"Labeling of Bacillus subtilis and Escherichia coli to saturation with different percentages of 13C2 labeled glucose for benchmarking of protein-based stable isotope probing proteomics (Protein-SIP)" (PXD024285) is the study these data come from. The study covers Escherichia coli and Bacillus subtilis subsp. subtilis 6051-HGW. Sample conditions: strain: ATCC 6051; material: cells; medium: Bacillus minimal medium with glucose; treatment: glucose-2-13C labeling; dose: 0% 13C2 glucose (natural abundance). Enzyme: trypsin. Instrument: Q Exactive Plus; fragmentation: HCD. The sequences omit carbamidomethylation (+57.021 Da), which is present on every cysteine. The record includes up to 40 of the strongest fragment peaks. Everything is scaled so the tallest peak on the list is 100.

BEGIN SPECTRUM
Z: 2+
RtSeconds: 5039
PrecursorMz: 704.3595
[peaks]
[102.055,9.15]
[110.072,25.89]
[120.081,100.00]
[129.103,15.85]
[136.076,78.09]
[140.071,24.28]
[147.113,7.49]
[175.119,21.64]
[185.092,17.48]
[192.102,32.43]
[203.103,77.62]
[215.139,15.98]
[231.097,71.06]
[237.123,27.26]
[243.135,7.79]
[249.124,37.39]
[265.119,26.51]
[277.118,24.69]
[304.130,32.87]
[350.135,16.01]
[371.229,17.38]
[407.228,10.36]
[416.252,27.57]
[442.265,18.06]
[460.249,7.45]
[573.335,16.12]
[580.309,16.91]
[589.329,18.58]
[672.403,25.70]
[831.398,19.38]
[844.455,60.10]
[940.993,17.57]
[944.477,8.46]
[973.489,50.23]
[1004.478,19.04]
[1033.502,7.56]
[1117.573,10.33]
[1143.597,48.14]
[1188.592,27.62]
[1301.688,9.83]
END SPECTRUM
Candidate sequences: {"YTGLEGDVLGIDR": "very strong, 99%"}
Monoisotopic mass: 1406.7042 Da | Share of listed intensity explained: 36% | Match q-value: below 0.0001 | Protein: Transketolase (tkt, P45694) | Organism: Bacillus subtilis | Precursor neutral mass: 1406.704 Da | Order taken from the database: Y1-T2, G3-L4, G6-D7, G10-D12
Interpreted peaks: 102.055 (imm. E), 136.076 (imm. Y), 175.119 (y1), 237.123 (a2), 265.119 (b2), 304.130 (b3-H2O), 460.249 (y4), 573.335 (y5), 672.403 (y6), 844.455 (y8), 973.489 (y9), 1143.597 (y11)